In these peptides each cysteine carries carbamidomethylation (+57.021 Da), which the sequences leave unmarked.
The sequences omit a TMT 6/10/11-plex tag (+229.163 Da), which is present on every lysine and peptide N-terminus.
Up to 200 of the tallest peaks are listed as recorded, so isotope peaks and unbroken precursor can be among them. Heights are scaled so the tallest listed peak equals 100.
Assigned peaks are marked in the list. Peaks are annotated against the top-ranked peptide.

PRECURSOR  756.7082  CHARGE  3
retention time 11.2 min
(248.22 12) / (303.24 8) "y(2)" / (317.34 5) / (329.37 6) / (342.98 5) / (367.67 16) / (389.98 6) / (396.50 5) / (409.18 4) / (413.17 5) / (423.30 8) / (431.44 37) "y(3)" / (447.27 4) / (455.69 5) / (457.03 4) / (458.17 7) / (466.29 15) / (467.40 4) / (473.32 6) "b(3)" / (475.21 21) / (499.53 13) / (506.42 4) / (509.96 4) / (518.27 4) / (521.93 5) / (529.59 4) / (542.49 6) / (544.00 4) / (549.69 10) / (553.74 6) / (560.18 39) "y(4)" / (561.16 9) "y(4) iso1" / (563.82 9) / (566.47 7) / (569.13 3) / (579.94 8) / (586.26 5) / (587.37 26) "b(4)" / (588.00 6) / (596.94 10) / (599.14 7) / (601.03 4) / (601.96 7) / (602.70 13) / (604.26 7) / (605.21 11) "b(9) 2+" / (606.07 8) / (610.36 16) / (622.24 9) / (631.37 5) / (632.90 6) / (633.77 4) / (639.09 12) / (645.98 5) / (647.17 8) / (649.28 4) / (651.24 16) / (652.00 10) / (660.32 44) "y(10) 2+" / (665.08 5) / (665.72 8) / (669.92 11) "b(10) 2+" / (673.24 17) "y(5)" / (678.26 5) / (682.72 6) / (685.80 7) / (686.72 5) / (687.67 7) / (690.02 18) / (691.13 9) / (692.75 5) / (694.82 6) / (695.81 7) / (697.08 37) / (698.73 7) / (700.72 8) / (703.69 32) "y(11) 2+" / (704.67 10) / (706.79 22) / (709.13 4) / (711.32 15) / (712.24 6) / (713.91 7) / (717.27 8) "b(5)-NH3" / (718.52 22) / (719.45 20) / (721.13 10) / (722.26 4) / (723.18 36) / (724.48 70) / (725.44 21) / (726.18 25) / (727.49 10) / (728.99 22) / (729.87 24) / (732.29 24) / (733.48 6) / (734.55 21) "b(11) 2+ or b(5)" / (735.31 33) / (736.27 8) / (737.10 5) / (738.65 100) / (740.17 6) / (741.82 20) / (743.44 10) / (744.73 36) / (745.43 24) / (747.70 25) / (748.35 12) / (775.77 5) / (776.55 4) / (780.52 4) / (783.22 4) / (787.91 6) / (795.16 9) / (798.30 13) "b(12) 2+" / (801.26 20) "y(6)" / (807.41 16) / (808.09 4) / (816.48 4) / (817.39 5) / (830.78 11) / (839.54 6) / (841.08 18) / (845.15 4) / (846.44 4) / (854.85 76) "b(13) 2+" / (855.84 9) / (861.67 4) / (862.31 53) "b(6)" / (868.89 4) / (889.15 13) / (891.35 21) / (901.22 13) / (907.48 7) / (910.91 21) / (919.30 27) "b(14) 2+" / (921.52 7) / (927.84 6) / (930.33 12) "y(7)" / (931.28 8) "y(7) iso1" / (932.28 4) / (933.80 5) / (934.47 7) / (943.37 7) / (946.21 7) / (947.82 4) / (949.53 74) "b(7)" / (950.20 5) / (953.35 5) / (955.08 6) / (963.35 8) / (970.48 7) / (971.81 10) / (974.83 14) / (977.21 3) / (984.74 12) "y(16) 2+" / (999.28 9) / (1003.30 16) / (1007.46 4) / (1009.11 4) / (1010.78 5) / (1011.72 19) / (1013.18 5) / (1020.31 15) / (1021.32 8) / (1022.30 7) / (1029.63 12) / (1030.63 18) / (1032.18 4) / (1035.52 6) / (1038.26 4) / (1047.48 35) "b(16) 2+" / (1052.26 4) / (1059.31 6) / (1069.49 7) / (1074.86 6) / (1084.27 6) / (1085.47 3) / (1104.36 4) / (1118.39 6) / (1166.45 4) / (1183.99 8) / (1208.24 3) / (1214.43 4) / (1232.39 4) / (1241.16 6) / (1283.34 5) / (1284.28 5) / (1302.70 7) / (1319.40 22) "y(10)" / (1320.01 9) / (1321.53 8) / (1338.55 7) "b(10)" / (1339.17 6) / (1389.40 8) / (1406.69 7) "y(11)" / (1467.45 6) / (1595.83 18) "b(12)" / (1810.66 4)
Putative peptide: AATNFQSPYEEQLEQQR
Confidence: firm, 99%
PTMs: only the fixed ones | Chemical formula: C95[13C]4H151N26[15N]O34 | Mass error: +0.3 ppm | Matched intensity: 27% | Cleavages seen: 13 of 16 | From protein: Golgi integral membrane protein 4 (Golim4, Q8BXA1) | Position in protein: 362-378

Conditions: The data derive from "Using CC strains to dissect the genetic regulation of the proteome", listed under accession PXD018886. The material is from Mus musculus. Sample conditions: material: liver; strain: Collaborative Cross inbred strains (mixed); mixed: 10 Collaborative Cross mice of both sexes plus pooled reference channel. The protein sample was treated with trypsin for digestion. Measured on Orbitrap Fusion Lumos (CID). Fragments were measured at unit resolution, so match them within 0.5 m/z.